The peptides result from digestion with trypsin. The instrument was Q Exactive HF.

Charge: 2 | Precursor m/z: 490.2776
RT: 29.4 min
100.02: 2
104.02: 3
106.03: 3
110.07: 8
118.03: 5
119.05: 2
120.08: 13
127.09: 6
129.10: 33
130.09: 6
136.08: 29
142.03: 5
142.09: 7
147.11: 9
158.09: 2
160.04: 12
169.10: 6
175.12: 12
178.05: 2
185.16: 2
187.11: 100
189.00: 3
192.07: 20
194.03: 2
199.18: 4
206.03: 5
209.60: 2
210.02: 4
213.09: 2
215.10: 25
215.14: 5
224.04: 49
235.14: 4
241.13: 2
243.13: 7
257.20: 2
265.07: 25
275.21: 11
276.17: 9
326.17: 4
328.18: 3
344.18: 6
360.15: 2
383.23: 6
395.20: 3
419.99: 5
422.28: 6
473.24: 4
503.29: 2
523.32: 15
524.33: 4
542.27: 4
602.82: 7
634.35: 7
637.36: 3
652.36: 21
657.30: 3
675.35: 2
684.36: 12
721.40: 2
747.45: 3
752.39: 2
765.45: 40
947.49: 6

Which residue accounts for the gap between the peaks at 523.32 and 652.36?
The distance between the peaks is 129.04, which fits the residue mass of glutamate (E), 129.04.

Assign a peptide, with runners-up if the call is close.
DVLETFKK
Confidence in the match: 99%

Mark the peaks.
imm F at 120.08 | y1-18 at 129.10 | y1-17 at 130.09 | y1 at 147.11 | a2 at 187.11 | b2 at 215.10 | LE-28 internal at 215.14 | LE internal at 243.13 | y2-18 at 257.20 | y2 at 275.21 | FK internal at 276.17 | LET-18 internal at 326.17 | b3 at 328.18 | LET internal at 344.18 | y6^2 at 383.23 | y3 at 422.28 | y4 at 523.32 | y5-18 at 634.35 | y5 at 652.36 | y6 at 765.45

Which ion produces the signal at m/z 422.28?
m/z 422.28 is assigned as y3, that is, the last 3 residues (FKK), charge 1+.

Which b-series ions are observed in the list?
b2 and b3.